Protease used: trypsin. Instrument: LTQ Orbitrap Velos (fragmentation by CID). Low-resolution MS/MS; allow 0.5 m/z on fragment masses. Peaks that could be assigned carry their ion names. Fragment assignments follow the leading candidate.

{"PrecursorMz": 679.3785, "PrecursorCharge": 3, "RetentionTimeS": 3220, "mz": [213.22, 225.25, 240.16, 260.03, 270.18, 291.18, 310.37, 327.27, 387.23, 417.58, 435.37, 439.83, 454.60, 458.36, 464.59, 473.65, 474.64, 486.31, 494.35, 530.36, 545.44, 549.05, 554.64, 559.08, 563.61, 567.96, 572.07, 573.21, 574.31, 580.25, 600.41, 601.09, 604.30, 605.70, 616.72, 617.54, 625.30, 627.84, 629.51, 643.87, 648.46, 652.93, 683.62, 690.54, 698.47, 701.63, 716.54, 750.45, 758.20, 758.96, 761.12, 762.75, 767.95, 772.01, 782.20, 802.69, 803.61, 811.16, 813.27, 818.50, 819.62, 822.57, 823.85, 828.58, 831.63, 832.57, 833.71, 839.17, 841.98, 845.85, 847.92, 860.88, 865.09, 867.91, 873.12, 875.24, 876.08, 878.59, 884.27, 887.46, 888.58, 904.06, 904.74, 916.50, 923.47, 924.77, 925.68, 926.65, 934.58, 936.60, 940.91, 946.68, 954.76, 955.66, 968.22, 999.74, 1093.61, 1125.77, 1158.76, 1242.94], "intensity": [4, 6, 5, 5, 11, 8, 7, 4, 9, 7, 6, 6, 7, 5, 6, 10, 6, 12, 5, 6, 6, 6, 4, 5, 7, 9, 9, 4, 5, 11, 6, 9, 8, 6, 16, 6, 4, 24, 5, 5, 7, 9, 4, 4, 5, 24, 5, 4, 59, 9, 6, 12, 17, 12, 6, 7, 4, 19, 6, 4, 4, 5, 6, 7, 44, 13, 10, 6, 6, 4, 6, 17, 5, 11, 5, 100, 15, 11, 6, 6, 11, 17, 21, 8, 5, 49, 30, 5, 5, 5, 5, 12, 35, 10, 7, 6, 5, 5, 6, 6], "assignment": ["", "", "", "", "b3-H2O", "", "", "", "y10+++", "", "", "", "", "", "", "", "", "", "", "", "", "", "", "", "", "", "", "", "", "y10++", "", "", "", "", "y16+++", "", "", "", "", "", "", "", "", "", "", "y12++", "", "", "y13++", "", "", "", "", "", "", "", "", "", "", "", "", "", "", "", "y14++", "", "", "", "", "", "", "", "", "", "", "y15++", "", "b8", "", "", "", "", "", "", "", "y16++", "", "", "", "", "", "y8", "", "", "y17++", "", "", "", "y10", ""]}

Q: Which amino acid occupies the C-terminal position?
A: K (lysine).

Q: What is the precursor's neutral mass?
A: M = (m/z − 1.00728) × 3 = 2035.114 Da.

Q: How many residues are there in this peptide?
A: 18 residues in total.

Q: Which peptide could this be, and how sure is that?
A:
1) TSVSFLSRPDLPNLAYKK [99%]

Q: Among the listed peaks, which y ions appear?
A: y8, y10, y12, y13, y14, y15, y16 and y17.